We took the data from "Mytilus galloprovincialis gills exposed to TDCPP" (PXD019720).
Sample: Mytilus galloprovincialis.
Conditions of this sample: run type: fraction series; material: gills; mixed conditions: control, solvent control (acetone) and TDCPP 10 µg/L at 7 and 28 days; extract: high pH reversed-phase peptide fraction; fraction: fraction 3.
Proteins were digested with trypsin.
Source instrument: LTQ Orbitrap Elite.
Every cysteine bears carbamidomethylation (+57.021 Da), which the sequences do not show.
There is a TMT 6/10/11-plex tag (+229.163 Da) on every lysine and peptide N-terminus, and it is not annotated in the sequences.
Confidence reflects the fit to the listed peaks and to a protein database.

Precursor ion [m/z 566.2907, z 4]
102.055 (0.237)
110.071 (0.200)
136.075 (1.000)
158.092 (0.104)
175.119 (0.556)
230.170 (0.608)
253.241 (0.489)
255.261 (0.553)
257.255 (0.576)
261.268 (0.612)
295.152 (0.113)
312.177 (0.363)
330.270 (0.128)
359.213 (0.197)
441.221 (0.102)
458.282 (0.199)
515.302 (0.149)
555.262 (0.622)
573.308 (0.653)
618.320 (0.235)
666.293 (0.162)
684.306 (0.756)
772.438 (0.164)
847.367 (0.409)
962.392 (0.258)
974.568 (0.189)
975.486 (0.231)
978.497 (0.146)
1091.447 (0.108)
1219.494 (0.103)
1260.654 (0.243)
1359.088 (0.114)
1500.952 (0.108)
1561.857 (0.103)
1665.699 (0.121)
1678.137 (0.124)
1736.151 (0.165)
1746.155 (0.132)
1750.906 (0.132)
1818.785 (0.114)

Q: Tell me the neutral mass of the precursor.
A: It is 2261.134 Da, since (m/z − 1.00728) × 4 gives that value.

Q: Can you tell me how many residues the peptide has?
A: Peptide length = 14 residues.

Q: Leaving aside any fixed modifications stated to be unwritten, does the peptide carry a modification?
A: Negative.

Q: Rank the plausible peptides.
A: EVDKIQEDYENEHR
How sure: 0.99

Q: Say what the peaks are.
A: 102.055 is E immonium; 110.071 is H immonium; 136.075 is Y immonium; 158.092 is y1-NH3; 175.119 is y1; 230.170 is tag ion; 295.152 is y2-NH3; 312.177 is y2; 359.213 is b1; 441.221 is y3; 458.282 is b2; 555.262 is y4; 573.308 is b3; 666.293 is y5-H2O; 684.306 is y5; 847.367 is y6; 962.392 is y7; 1091.447 is y8; 1219.494 is y9